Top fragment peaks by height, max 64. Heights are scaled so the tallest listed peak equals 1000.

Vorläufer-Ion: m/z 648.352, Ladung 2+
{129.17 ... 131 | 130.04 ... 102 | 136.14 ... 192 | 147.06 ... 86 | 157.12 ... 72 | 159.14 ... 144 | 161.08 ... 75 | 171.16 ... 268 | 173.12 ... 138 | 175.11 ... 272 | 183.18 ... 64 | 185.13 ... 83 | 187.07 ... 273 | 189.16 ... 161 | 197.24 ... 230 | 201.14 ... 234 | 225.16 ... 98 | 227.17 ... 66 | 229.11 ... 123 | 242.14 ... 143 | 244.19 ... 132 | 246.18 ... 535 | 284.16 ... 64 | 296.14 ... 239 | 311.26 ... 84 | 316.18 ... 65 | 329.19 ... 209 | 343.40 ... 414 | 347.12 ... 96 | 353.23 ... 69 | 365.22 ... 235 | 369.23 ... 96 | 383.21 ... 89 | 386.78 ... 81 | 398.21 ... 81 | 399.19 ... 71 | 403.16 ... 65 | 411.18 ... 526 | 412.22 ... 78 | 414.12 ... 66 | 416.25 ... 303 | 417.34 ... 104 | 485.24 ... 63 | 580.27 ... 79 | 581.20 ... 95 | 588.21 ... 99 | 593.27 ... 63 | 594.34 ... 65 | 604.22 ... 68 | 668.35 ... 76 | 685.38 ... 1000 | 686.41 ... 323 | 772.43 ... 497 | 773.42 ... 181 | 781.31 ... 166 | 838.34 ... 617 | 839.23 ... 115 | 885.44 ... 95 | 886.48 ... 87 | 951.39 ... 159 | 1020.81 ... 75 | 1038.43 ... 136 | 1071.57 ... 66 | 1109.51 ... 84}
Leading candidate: [Ammonia-loss]-QIADLSPGDKLR [firm, 99%]
Mods: ammonia loss on the N-terminus
Formula: C56H94N16O19
Monoisotopic mass: 1294.6881 Da
Explained intensity: 46%
Bond coverage: 8 of 11
Protein match: NCK-interacting protein with SH3 domain (Nckipsd, Q9ESJ4)
Protein positions: 638-649
Precursor neutral mass: 1294.689 Da
Matched peaks:
{129.17 ... 131 ? | 130.04 ... 102 ? | 136.14 ... 192 ? | 147.06 ... 86 ? | 157.12 ... 72 y1-H2O | 159.14 ... 144 ? | 161.08 ... 75 ? | 171.16 ... 268 ? | 173.12 ... 138 ? | 175.11 ... 272 y1 | 183.18 ... 64 ? | 185.13 ... 83 ? | 187.07 ... 273 ? | 189.16 ... 161 ? | 197.24 ... 230 a2 | 201.14 ... 234 ? | 225.16 ... 98 b2 | 227.17 ... 66 ? | 229.11 ... 123 ? | 242.14 ... 143 ? | 244.19 ... 132 ? | 246.18 ... 535 ? | 284.16 ... 64 ? | 296.14 ... 239 b3 | 311.26 ... 84 ? | 316.18 ... 65 ? | 329.19 ... 209 ? | 343.40 ... 414 y6^2+ | 347.12 ... 96 ? | 353.23 ... 69 ? | 365.22 ... 235 ? | 369.23 ... 96 ? | 383.21 ... 89 a4 | 386.78 ... 81 y7^2+ | 398.21 ... 81 y3-H2O | 399.19 ... 71 ? | 403.16 ... 65 ? | 411.18 ... 526 b4 | 412.22 ... 78 b4 isotope | 414.12 ... 66 ? | 416.25 ... 303 y3 | 417.34 ... 104 y3 isotope | 485.24 ... 63 ? | 580.27 ... 79 ? | 581.20 ... 95 ? | 588.21 ... 99 y5 | 593.27 ... 63 b6-H2O | 594.34 ... 65 b6-NH3 | 604.22 ... 68 ? | 668.35 ... 76 y6-NH3 | 685.38 ... 1000 y6 | 686.41 ... 323 y6 isotope | 772.43 ... 497 y7 | 773.42 ... 181 y7 isotope | 781.31 ... 166 ? | 838.34 ... 617 ? | 839.23 ... 115 ? | 885.44 ... 95 y8 | 886.48 ... 87 ? | 951.39 ... 159 ? | 1020.81 ... 75 ? | 1038.43 ... 136 ? | 1071.57 ... 66 y10 | 1109.51 ... 84 ?}

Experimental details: Source species: Mus musculus. Sample details: material: spinal cord lysate; extract: SDS-PAGE gel slice, in-gel trypsin digest. Instrument | Orbitrap Fusion Lumos. Fragments were measured at unit resolution, so match them within 0.5 m/z.